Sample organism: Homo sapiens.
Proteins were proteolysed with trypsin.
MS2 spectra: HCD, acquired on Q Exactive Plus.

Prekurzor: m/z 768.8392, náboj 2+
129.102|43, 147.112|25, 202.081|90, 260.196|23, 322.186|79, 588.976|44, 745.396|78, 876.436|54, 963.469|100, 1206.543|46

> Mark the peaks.
129.102 y(1)-18, 147.112 y(1), 202.081 b(2), 260.196 y(2), 745.396 y(6), 876.436 y(7), 963.469 y(8), 1206.543 y(10)

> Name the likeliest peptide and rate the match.
- SNEDQSMGNWQIK	99%

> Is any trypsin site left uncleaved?
Zero.